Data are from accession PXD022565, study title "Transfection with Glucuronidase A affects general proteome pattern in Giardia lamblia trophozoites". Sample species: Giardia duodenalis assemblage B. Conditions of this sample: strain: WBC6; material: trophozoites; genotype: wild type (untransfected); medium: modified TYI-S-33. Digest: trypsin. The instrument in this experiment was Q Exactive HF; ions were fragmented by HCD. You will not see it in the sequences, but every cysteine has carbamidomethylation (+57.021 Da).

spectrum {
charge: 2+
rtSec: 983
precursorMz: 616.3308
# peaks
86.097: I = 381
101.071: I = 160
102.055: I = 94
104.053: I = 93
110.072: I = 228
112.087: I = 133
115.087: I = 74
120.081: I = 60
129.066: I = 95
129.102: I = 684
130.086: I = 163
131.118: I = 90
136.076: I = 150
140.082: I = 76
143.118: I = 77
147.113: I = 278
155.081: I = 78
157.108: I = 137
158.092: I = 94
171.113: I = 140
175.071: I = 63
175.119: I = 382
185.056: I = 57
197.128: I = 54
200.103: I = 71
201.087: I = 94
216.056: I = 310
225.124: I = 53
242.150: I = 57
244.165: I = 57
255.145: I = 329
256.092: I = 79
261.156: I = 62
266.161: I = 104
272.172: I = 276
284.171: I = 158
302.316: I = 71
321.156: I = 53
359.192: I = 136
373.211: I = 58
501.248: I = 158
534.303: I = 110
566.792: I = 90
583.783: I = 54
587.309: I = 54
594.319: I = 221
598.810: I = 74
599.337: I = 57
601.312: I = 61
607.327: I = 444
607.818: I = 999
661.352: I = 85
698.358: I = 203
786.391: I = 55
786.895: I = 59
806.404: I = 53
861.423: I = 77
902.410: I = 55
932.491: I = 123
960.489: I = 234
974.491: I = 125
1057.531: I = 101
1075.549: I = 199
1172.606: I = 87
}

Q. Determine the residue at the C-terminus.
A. R (arginine).

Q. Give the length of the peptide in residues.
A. It has 11 residues.

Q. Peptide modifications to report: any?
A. No modification to report.

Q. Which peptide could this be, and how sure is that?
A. RTLYPAGSNPR [0.99]

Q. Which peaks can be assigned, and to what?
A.
p-NH3(2+) 607.82
p-H2O(2+) 607.33
y1 175.12
immonium L/I 86.10
y2-NH3 255.15
y2 272.17
b9 960.49
y7 698.36
y10 1075.55
int AG-CO 101.07
immonium Y 136.08
y1-H2O 157.11
immonium R-NH3 112.09
a9 932.49
b4 534.30
b10 1057.53
int AG 129.07
y1-NH3 158.09
y8 861.42
y6 601.31